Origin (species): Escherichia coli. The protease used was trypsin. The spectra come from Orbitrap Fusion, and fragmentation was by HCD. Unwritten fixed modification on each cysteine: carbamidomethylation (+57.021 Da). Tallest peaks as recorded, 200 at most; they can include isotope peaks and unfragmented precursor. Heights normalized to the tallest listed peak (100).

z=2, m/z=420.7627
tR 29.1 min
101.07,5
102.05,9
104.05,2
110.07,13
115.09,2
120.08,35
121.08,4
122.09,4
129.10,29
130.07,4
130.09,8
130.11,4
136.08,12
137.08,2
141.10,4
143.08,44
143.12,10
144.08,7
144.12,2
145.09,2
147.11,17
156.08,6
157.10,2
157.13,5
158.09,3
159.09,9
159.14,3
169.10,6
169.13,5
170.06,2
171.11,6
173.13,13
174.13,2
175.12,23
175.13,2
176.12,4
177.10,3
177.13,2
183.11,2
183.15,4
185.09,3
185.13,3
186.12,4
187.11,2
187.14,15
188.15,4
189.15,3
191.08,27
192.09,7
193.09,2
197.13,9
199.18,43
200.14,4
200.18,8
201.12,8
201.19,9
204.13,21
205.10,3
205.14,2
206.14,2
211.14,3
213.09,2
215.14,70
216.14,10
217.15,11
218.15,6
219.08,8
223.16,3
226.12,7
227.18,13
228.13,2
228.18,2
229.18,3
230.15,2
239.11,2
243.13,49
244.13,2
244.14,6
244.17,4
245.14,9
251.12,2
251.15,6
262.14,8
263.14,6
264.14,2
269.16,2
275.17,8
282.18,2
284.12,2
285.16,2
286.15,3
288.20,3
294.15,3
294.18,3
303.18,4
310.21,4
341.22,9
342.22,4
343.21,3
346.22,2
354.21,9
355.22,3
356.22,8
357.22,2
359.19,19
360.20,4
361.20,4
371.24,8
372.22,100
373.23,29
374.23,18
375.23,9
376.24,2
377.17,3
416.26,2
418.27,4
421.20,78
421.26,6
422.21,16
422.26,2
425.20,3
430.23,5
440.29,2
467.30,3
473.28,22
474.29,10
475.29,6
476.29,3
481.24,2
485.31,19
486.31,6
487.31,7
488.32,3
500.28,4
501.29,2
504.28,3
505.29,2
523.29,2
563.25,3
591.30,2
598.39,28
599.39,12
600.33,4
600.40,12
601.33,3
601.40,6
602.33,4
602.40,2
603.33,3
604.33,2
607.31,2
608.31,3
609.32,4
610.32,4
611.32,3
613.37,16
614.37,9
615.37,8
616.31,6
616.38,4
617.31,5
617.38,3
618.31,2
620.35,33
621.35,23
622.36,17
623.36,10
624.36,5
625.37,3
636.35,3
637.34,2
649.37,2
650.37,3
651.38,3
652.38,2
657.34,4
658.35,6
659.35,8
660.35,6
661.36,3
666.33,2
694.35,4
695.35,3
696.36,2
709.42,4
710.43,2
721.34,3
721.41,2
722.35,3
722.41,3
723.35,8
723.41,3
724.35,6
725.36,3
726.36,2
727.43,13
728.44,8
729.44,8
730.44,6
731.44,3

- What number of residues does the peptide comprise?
  Number of residues: 8.

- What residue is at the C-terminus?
  Lysine (K)

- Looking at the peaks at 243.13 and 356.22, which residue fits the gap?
  It works out to 113.09, which fits leucine or isoleucine (L/I) (residue mass 113.08).

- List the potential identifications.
  LEILPAGK
Estimated probability: 99%
Other possibilities: n/a

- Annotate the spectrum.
  - Imm-E, 102.05
- y1-H2O, 129.10
- y1-NH3, 130.09
- y1-H2O M+1, 130.11
- y1, 147.11
- y2-H2O, 186.12
- y2-NH3, 187.11
- y2, 204.13
- y2 M+1, 205.14
- a2, 215.14
- a2 M+1, 216.14
- int. PAG, 226.12
- b2, 243.13
- b2 M+1, 244.14
- y3, 275.17
- int. LPA, 282.18
- y4-H2O, 354.21
- y4-H2O M+1, 355.22
- b3, 356.22
- b3 M+1, 357.22
- y4, 372.22
- y4 M+1, 373.23
- y5, 485.31
- y5 M+1, 486.31
- y6, 598.39
- y6 M+1, 599.39
- y7-H2O, 709.42
- y7-H2O M+1, 710.43
- y7, 727.43
- y7 M+1, 728.44

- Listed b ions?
  b2 and b3.

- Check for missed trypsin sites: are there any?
  Missed cleavages: none.

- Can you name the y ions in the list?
  y1, y2, y3, y4, y5, y6 and y7.